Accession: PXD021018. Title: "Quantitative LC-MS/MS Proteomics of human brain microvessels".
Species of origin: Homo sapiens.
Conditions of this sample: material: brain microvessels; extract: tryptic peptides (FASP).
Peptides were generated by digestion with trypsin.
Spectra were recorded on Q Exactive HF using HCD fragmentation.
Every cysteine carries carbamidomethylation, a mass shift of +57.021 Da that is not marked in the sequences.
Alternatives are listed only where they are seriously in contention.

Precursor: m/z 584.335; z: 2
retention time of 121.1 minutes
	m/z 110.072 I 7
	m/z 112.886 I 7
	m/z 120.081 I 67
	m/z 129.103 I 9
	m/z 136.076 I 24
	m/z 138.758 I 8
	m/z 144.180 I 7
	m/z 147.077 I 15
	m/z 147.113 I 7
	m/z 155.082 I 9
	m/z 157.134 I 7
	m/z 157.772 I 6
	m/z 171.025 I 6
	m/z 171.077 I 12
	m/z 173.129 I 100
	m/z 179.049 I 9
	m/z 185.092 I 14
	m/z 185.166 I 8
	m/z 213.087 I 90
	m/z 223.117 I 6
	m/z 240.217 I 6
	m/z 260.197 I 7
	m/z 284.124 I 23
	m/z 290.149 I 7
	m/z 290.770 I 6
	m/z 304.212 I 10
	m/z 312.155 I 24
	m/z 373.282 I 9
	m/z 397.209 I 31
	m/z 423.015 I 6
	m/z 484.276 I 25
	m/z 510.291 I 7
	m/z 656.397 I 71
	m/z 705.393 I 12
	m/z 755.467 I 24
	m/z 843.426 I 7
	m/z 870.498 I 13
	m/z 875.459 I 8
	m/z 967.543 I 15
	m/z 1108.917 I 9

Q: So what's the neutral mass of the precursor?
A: Mass (neutral) 1166.655 Da, computed as (m/z − 1.00728) × 2.

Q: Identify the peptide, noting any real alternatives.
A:
  SLPDVPADLLK (99%)

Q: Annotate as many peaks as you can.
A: y1 +K 147.11 | y2 +L 260.20 | y3 +L 373.28 | y6 +PAD 656.40 | y7 +V 755.47 | y8 +D 870.50 | y9 +P 967.54 | y9^2 484.28 | y1-18 129.10 | a2 173.13 | int(PAD) 284.12 | int(PDV) 312.16 | int(PADL) 397.21 | int(PADLL) 510.29

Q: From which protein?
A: Aspartyl/asparaginyl beta-hydroxylase (ASPH, Q12797), residues 410 to 420.

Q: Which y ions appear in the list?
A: y1, y2, y3, y6, y7, y8 and y9.

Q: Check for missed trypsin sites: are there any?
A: No.

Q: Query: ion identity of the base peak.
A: The ion a2 accounts for m/z 173.129: the first 2 residues (SL), charge 1+, minus CO.